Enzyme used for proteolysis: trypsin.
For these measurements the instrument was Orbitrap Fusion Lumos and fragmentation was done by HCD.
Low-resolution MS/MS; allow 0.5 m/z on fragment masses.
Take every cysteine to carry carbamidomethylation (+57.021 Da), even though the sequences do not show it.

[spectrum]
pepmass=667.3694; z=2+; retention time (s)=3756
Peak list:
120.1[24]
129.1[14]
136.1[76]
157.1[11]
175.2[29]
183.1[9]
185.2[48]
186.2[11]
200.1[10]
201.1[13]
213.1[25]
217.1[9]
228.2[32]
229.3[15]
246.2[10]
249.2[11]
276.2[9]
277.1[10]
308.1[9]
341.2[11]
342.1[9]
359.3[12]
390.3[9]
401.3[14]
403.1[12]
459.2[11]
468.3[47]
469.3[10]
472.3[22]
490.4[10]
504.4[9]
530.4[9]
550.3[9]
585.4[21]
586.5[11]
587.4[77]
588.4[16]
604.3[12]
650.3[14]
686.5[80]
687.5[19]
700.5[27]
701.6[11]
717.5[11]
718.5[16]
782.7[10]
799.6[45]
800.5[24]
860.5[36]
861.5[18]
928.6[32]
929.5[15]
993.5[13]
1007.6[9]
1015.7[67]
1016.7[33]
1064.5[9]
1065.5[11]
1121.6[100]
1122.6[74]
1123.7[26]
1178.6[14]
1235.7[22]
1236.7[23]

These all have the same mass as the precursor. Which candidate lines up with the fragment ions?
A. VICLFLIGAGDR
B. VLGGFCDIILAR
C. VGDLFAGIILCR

B (VLGGFCDIILAR).

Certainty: 0.99
Annotated peaks: 175.2 [y1]; 246.2 [y2]; 359.3 [y3]; 472.3 [y4]; 585.4 [y5]; 700.5 [y6]; 860.5 [y7]; 1007.6 [y8]; 504.4 [y8^2+]; 1064.5 [y9]; 1121.6 [y10]; 213.1 [b2]; 157.1 [y1-H2O]; 228.2 [y2-H2O]; 341.2 [y3-H2O]; 185.2 [a2]; 120.1 [imm F]; 701.6 [y6 13C]; 861.5 [y7 13C]; 1122.6 [y10 13C]